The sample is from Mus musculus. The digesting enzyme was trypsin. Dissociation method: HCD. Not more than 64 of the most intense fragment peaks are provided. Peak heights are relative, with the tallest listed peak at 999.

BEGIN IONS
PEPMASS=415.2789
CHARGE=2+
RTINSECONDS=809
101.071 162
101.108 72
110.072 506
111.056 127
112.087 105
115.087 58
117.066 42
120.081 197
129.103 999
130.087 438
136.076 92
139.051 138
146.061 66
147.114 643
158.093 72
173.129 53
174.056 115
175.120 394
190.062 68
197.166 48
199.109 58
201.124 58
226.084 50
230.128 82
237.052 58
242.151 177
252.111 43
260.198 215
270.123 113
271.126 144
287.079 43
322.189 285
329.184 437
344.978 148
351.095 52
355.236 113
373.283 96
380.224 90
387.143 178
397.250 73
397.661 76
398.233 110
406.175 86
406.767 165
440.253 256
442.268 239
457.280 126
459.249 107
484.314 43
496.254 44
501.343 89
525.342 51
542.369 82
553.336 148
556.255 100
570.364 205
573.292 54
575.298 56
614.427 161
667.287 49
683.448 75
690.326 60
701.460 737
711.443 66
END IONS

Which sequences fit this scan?
1. KSIQIIK, 99%

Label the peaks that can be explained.
y1-18 = 129.10, y6 = 701.46, y1 = 147.11, y1-17 = 130.09, int(SIQ) = 329.18, b4-17 = 440.25, int(SIQI) = 442.27, y2 = 260.20, b5 = 570.36, parent-17(2+) = 406.77, immonium Q = 101.07, y5 = 614.43, b5-17 = 553.34, b4 = 457.28, int(IQI) = 355.24, y3 = 373.28, y4 = 501.34, a5 = 542.37, b6 = 683.45, a1 = 101.11, b2-17 = 199.11, y4-17 = 484.31